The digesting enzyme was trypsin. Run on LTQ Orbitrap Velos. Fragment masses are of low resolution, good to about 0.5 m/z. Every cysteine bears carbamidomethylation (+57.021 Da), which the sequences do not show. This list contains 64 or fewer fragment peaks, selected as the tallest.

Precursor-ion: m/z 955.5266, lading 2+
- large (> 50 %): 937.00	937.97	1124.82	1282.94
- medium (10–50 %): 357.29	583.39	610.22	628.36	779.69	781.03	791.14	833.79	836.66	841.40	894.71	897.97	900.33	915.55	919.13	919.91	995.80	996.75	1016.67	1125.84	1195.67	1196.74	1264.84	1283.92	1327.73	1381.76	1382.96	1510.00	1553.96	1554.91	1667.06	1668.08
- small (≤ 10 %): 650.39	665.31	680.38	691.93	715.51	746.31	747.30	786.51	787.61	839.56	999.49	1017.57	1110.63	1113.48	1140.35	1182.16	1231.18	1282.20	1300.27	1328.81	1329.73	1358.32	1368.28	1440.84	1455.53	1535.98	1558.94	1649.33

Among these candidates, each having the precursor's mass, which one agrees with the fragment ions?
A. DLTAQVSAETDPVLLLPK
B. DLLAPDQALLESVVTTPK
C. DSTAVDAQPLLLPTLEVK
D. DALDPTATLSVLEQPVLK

A.

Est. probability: 99%
Ion assignments: y12 (1282.94) | y10 (1124.82) | y9 (995.80) | b9 (915.55) | y12 isotope (1283.92) | b16 (1667.06) | y3 (357.29) | y8 (894.71) | b15 (1553.96) | b10 (1016.67) | b6 (628.36) | y7 (779.69) | y12-H2O (1264.84) | b16 isotope (1668.08) | y10 isotope (1125.84) | b13 (1327.73) | y15²⁺ (791.14) | y14 (1510.00) | b15-H2O (1535.98) | b8 (786.51) | b7 (715.51) | b10 isotope (1017.57) | b13 isotope (1328.81) | b14 (1440.84)